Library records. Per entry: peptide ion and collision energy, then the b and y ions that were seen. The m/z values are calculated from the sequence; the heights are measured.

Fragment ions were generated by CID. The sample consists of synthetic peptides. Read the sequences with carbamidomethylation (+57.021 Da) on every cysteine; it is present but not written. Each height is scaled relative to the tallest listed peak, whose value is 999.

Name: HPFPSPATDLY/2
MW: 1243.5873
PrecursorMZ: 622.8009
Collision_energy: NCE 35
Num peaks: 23
182.081 32 y1
235.119 52 b2
295.165 41 y2
332.166 1 b6^2
367.685 7 b7^2
382.187 17 b3
410.192 18 y3
418.208 12 b8^2
475.722 210 b9^2
479.240 4 b4
511.240 24 y4
532.264 999 b10^2
566.272 103 b5
582.277 4 y5
663.325 1 b6
679.330 92 y6
734.362 71 b7
766.362 2 y7
835.410 55 b8
863.415 14 y8
950.437 372 b9
1010.483 33 y9
1063.521 287 b10

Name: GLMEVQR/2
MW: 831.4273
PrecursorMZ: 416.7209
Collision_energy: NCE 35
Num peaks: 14
171.113 168 b2
175.119 104 y1
266.148 1 y4^2
302.153 135 b3
303.178 188 y2
331.668 999 y5^2
388.210 68 y6^2
402.246 251 y3
431.196 120 b4
530.264 134 b5
531.289 499 y4
658.323 120 b6
662.329 795 y5
775.413 1 y6

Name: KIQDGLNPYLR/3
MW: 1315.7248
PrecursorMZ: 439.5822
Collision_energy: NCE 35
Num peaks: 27
175.119 24 y1
226.137 11 y3^2
242.186 31 b2
243.140 13 b4^2
271.650 22 b5^2
274.663 724 y4^2
288.203 59 y2
328.192 146 b6^2
331.685 522 y5^2
370.245 128 b3
385.214 639 b7^2
388.227 32 y6^2
416.737 29 y7^2
451.266 99 y3
474.251 66 y8^2
485.272 28 b4
515.272 27 b9^2
538.280 123 y9^2
542.293 140 b5
548.319 999 y4
571.814 20 b10^2
594.822 92 y10^2
655.377 336 b6
662.362 120 y5
769.420 181 b7
775.446 1 y6
832.468 1 y7